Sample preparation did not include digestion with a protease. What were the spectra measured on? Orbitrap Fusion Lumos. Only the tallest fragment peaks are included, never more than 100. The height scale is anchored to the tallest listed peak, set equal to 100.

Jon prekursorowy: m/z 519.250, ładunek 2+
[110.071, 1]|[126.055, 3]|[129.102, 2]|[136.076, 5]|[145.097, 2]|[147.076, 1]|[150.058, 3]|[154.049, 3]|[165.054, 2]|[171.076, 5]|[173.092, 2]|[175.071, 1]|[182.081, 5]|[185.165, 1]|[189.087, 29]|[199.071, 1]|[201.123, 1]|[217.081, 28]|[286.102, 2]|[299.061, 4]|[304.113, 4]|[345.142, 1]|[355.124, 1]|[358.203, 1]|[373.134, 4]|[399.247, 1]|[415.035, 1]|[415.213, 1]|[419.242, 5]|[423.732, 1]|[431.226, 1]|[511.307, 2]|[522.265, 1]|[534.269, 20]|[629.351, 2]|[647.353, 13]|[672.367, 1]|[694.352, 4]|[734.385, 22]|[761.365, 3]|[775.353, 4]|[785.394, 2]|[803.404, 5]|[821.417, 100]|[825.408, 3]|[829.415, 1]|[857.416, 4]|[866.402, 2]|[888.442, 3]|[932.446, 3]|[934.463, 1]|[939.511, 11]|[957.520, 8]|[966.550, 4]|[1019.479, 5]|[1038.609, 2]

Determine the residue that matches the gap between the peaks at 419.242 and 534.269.
Measured gap 115.027 versus residue mass 115.027: a match to aspartate (D).

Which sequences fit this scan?
SESSIDRLM [99%]

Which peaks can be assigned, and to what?
821.42,y7
189.09,a2
217.08,b2
734.39,y6
534.27,y4
647.35,y5
419.24,y3
803.40,y7-H2O
775.35,b7
304.11,b3
373.13,b4-H2O
932.45,y8-H2O
888.44,b8
150.06,y1
286.10,b3-H2O
199.07,b2-H2O
201.12,int. SI
147.08,int. SS-CO
175.07,int. SS

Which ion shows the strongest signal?
The annotation at m/z 821.417 is y7, which stands for the last 7 residues (SSIDRLM), charge 1+.

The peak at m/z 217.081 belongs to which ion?
The peak at m/z 217.081 is b2: the first 2 residues (SE), charge 1+.

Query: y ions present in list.
y1, y3, y4, y5, y6 and y7.

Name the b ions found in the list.
b2, b3, b7 and b8.